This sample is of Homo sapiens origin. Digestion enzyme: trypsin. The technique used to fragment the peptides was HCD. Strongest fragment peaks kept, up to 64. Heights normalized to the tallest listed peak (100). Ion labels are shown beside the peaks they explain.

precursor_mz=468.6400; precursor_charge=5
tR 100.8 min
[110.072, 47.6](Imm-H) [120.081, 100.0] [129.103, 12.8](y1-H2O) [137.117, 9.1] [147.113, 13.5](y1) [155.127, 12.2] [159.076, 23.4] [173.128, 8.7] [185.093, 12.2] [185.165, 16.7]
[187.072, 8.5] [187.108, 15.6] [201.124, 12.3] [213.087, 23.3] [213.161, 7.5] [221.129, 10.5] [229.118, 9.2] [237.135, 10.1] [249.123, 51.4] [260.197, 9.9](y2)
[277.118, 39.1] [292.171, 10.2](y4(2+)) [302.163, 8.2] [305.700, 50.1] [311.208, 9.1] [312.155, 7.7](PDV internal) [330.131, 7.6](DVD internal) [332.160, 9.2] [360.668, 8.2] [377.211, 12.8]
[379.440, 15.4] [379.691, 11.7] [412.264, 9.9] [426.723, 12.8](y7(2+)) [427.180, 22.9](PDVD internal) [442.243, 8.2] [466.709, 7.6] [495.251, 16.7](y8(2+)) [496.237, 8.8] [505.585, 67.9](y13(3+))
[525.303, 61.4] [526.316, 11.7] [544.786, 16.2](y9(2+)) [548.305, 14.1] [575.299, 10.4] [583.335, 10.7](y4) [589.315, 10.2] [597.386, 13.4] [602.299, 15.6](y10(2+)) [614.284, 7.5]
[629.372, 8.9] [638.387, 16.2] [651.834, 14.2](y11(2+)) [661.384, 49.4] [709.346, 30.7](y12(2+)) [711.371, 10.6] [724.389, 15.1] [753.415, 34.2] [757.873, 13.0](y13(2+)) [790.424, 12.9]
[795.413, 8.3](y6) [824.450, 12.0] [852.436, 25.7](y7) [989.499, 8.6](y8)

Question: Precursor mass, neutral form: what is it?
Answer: 2338.164 Da. Working: subtract the proton mass 1.00728 from the m/z, then multiply by 5.

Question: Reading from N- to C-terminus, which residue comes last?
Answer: Lysine (K).

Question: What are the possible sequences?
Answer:
* GPKVDINTPDVDVHGPDWHLK (near certain)

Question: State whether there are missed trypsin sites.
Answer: After K3; 1 in total.

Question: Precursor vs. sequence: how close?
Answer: The m/z calculates to 468.6414, so the error is -3.0 ppm.

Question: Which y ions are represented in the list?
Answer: y1, y2, y4, y6, y7, y8, y9, y10, y11, y12 and y13.

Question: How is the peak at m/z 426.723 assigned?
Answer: m/z 426.723 corresponds to y7(2+), i.e. the last 7 residues (GPDWHLK), charge 2+.